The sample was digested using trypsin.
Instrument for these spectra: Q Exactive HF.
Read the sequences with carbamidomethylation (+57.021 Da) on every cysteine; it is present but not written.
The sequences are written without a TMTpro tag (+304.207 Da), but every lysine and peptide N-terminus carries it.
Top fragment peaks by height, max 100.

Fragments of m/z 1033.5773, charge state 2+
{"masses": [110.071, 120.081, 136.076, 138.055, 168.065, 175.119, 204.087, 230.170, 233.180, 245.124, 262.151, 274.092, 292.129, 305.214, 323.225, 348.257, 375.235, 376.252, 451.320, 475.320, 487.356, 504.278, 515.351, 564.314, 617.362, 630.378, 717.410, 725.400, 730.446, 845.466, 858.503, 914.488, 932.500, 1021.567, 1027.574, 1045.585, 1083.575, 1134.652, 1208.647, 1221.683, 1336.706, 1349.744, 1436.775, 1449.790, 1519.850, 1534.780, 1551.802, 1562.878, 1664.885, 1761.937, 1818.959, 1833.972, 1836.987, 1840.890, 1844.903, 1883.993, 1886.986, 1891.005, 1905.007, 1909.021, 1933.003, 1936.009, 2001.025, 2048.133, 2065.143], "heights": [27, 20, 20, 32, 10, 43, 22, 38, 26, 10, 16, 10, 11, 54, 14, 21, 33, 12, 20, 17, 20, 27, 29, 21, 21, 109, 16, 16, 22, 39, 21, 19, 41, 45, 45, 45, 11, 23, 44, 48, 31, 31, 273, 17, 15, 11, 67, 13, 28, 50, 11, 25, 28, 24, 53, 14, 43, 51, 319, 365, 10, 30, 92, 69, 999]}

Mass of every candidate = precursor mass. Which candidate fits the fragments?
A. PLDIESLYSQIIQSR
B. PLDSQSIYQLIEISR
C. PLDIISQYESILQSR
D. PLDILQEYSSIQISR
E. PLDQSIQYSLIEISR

Pick B, PLDSQSIYQLIEISR. Matches among the b and y ions: 7 for A, 24 for B, 7 for C, 8 for D and 16 for E.

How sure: near certain, 99%
What each peak is:
y(12) 1436.775
b(3) 630.378
y(13) 1551.802
tag ion 305.214
y(10) 1221.683
y(8) 1021.567
b(7) 1045.585
b(7)-H2O 1027.574
b(8) 1208.647
y(1) 175.119
b(6) 932.500
b(5) 845.466
y(3) 375.235
y(11) 1349.744
b(9) 1336.706
b(2) 515.351
y(14) 1664.885
y(4) 504.278
y(9) 1134.652
y(6) 730.446
y(5) 617.362
y(7) 858.503
a(2) 487.356
Y immonium 136.076
b(6)-H2O 914.488
b(10) 1449.790
b(4) 717.410
y(2) 262.151
b(11) 1562.878
y(13)-NH3 1534.780
y(2)-NH3 245.124